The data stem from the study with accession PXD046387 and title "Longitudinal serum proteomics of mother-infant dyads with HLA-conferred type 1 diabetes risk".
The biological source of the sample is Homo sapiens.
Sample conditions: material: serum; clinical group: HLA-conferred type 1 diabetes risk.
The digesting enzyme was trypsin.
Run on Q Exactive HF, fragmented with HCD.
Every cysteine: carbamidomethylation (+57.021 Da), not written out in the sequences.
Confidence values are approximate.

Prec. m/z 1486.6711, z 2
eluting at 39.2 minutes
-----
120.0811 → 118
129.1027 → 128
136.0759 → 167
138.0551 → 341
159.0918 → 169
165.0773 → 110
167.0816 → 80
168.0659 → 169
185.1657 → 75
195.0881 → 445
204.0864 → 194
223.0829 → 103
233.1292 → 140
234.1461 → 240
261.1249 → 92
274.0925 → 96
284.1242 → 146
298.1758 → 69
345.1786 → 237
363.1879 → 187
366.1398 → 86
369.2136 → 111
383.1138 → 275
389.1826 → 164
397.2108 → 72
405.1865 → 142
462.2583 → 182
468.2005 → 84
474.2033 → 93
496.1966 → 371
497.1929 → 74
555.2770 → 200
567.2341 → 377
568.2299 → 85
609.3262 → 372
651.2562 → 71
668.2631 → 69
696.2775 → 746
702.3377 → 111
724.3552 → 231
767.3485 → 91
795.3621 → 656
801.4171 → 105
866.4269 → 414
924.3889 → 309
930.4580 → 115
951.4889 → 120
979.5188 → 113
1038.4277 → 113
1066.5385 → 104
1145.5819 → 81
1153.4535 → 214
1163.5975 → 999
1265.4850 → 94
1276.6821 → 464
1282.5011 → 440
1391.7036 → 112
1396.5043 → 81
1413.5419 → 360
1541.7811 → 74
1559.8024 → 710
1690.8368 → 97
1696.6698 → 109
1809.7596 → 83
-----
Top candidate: SH[Oxidation]CIAE[Dehydrated]VENDEMPADLPSLAADFVESK [uncertain, 40%]
Observed mass: 2971.328 Da
Interpreted peaks: y2 = 234.1461 | y3 = 363.1879 | y4 = 462.2583 | y5 = 609.3262 | y6 = 724.3552 | y8 = 866.4269 | y9 = 979.5188 | y10 = 1066.5385 | y11 = 1163.5975 | y12 = 1276.6821 | y13 = 1391.7036 | y15 = 1559.8024 | y16 = 1690.8368 | b6 = 696.2775 | b8 = 924.3889 | b9 = 1038.4277 | b10 = 1153.4535 | b11 = 1282.5011 | b12 = 1413.5419 | b15 = 1696.6698 | b16 = 1809.7596 | y1-H2O = 129.1027 | y3-H2O = 345.1786 | y11-H2O = 1145.5819 | y15-H2O = 1541.7811 | b2-H2O = 223.0829 | b3-H2O = 383.1138 | b4-H2O = 496.1966 | b5-H2O = 567.2341 | b11-NH3 = 1265.4850 | b12-NH3 = 1396.5043 | int PAD = 284.1242 | int LPS = 298.1758 | int PSLA = 369.2136 | int PADL = 397.2108 | int PSLAAD = 555.2770 | immonium F = 120.0811